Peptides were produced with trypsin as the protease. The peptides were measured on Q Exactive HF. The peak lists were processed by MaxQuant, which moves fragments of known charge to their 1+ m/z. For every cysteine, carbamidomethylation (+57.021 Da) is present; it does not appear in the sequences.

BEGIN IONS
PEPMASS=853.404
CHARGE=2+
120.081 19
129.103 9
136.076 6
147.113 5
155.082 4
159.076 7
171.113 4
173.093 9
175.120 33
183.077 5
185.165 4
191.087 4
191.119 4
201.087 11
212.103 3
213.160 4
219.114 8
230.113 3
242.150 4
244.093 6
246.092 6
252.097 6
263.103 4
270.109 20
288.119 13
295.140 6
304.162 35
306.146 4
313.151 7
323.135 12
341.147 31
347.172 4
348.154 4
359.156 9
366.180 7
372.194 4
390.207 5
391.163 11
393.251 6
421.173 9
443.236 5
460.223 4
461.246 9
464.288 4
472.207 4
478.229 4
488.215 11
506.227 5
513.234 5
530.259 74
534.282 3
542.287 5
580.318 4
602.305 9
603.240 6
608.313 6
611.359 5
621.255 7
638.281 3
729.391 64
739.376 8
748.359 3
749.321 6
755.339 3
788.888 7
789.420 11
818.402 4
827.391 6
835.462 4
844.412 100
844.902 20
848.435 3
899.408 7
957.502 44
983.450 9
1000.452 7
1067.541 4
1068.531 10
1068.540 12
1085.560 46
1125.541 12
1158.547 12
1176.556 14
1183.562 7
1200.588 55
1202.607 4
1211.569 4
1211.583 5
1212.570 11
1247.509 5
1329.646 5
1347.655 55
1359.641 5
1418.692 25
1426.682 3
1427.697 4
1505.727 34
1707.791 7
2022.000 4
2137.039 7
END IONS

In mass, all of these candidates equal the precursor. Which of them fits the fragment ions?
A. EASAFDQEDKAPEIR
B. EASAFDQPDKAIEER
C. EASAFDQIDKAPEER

EASAFDQIDKAPEER, labeled C. Ion matches (b and y): 14 for A, 15 for B and 18 for C.

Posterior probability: 99%
Peak labels: 120.081 is immonium F, 159.076 is int AS, 173.093 is a(2), 175.120 is y(1), 183.077 is b(2)-H2O, 191.119 is int AF-CO, 201.087 is b(2), 212.103 is int ASA-H2O, 219.114 is int AF, 230.113 is int ASA, 242.150 is int QI, 244.093 is int DQ, 263.103 is int FD, 270.109 is b(3)-H2O, 288.119 is b(3), 304.162 is y(2), 306.146 is int SAF, 341.147 is b(4)-H2O, 359.156 is b(4), 391.163 is int FDQ, 421.173 is int SAFD, 472.207 is int DQID, 478.229 is a(5), 488.215 is b(5)-H2O, 506.227 is b(5), 513.234 is y(4)-NH3, 530.259 is y(4), 534.282 is y(9)-H2O 2+, 603.240 is b(6)-H2O, 621.255 is b(6), 729.391 is y(6), 788.888 is y(14) 2+, 827.391 is y(7)-NH3, 844.412 is y(7), 957.502 is y(8), 1067.541 is y(9)-H2O, 1068.531 is y(9)-NH3, 1085.560 is y(9), 1158.547 is b(11)-H2O, 1176.556 is b(11), 1183.562 is y(10)-NH3, 1200.588 is y(10), 1329.646 is y(11)-H2O, 1347.655 is y(11), 1418.692 is y(12), 1505.727 is y(13)